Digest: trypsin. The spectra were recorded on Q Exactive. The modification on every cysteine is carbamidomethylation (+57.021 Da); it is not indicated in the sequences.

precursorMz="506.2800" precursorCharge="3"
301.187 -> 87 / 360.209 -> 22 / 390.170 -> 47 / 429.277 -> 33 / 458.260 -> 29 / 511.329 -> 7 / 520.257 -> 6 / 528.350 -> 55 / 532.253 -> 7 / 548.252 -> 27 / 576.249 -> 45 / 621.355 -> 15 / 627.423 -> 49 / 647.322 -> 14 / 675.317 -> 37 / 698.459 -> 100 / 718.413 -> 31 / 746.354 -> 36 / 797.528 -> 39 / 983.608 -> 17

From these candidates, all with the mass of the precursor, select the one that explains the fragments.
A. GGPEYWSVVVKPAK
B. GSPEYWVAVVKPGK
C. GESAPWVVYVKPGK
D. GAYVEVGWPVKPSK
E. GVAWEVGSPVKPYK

B: GSPEYWVAVVKPGK. Totals of matched b and y ions: 0 for A, 6 for B, 3 for C, 0 for D and 0 for E.

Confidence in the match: near certain
Interpreted peaks: 301.187 [y3] | 390.170 [int. PEY] | 458.260 [y12^3] | 511.329 [y5-NH3] | 520.257 [int. YWVA] | 528.350 [y5] | 576.249 [int. PEYW] | 627.423 [y6] | 675.317 [int. PEYWV] | 698.459 [y7] | 746.354 [int. PEYWVA] | 797.528 [y8] | 983.608 [y9]